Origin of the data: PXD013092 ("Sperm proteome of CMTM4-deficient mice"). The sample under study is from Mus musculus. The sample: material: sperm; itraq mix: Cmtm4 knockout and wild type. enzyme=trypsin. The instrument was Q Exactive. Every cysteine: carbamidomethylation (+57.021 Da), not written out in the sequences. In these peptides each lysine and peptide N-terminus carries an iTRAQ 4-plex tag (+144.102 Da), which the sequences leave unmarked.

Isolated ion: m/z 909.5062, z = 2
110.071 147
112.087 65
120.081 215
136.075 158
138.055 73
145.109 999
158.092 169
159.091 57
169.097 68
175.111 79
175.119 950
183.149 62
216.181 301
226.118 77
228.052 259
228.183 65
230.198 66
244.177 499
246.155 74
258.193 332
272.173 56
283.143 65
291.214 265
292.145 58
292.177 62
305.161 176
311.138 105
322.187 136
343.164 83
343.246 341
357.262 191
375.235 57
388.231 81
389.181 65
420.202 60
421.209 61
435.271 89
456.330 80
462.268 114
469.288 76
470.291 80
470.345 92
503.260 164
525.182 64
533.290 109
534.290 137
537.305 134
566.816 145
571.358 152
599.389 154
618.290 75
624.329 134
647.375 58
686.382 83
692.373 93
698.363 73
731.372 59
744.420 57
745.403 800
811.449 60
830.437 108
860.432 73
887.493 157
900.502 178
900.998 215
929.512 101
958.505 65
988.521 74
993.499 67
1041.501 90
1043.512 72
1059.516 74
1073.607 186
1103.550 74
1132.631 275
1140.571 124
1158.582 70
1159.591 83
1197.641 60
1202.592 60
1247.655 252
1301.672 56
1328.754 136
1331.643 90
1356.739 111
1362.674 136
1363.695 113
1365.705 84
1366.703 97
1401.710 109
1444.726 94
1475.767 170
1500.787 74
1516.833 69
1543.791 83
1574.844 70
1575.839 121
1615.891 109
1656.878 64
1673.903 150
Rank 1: VVLDDKDYFLFR
Assignment confidence: confident
Molecular formula: C81[13C]6H132N18[15N]2O22
Calculated monoisotopic mass: 1816.9967 Da
Error: +0.6 ppm
Cleavages seen: 10 of 11
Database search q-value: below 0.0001
Neutral mass: 1816.998 Da
Order not shown by the fragments: Y8-F9
Annotated peaks: 112.087 (imm(R-NH3)); 120.081 (imm(F)); 136.075 (imm(Y)); 145.109 (tag ion); 158.092 (y1-NH3+); 175.119 (y1+); 216.181 (a1+); 244.177 (b1+); 283.143 (int YF-CO); 305.161 (y2-NH3+); 311.138 (int YF); 322.187 (y2+); 343.246 (b2+); 388.231 (int DK); 435.271 (y3+); 456.330 (b3+); 503.260 (int DDK); 537.305 (b7++); 566.816 (y7++); 571.358 (b4+); 624.329 (y8++); 686.382 (b5+); 692.373 (b9++); 698.363 (int KDYF); 745.403 (y5+); 860.432 (y6+); 900.502 (precursor-H2O++); 900.998 (precursor-NH3++); 1073.607 (b7+); 1132.631 (y7+); 1247.655 (y8+); 1362.674 (y9+); 1366.703 (b9-NH3+); 1475.767 (y10+); 1574.844 (y11+); 1575.839 (y11+ 13C)